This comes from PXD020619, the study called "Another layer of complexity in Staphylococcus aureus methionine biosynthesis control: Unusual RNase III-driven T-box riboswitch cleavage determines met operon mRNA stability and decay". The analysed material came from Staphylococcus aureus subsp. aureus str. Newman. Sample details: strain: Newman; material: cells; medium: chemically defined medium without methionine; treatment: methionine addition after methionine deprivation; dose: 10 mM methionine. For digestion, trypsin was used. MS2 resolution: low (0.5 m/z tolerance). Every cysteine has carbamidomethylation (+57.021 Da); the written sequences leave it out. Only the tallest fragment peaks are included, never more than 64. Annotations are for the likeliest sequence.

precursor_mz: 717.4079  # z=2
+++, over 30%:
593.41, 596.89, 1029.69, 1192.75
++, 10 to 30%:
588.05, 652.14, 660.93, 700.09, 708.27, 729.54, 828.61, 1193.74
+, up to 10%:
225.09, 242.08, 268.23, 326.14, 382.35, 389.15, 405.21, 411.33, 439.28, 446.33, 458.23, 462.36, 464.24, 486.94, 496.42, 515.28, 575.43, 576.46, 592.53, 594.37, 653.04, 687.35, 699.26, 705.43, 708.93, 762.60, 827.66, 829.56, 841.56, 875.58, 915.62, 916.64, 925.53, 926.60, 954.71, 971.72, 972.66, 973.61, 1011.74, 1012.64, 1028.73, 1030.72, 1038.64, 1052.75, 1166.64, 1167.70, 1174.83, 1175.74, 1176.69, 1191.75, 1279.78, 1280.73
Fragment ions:
- b2-NH3, 225.09
- b2, 242.08
- y3, 382.35
- b3, 405.21
- y4, 496.42
- y10^2+, 515.28
- y5-H2O, 575.43
- y11-H2O^2+, 588.05
- y5, 593.41
- y5 iso1, 594.37
- y11^2+, 596.89
- y12-H2O^2+, 652.14
- y12^2+, 660.93
- b7-H2O, 687.35
- b7, 705.43
- precursor-H2O^2+, 708.27
- y6, 729.54
- y7, 828.61
- y7 iso1, 829.56
- b8, 841.56
- y8, 915.62
- y8 iso1, 916.64
- y9, 972.66
- y9 iso1, 973.61
- y10-H2O, 1011.74
- y10-NH3, 1012.64
- y10, 1029.69
- y10 iso1, 1030.72
- b11, 1166.64
- b11 iso1, 1167.70
- y11-H2O, 1174.83
- y11, 1192.75
- y11 iso1, 1193.74
- b12, 1279.78
- b12 iso1, 1280.73
Proposed sequence: IQYGGSVK[+8.0142]PNNIK[+8.0142]
Estimated confidence: 0.99
Modifications: a heavy SILAC label on K8 and a heavy SILAC label on K13; Mass error: +0.2 ppm; Intensity explained: 80%; Bond coverage: 12 of 12; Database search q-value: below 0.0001; Species: Staphylococcus aureus; Neutral mass: 1432.801 Da; Residues the ladder does not order: none